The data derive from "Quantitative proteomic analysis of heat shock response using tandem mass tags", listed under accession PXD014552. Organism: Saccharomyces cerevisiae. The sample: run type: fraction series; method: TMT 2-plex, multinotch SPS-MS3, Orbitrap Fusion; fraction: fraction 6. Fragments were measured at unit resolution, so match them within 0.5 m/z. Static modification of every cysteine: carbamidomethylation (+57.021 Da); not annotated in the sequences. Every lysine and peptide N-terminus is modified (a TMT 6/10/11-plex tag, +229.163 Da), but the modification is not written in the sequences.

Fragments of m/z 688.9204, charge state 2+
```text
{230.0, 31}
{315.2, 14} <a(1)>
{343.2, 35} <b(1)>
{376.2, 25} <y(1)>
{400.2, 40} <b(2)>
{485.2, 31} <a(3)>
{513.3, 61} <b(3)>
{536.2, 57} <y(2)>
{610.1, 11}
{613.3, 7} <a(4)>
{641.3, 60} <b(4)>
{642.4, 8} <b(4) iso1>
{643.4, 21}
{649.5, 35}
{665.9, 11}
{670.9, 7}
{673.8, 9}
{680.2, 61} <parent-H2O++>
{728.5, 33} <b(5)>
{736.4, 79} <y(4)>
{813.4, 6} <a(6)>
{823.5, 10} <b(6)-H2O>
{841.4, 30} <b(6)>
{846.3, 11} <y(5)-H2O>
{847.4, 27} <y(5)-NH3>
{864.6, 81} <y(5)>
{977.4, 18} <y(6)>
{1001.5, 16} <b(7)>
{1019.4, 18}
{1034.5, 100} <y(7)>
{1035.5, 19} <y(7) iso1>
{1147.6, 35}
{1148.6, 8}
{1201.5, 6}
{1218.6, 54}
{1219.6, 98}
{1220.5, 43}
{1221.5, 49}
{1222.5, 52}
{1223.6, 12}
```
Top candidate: LGIQSLCK (99%)
Chemical formula: C55[13C]8H111N13[15N]2O16S; Calculated mass: 1375.8263 Da; Explained intensity: 62%; Cleavages seen: 7 of 7; Protein match: Small ribosomal subunit protein mS47 (EHD3, P28817)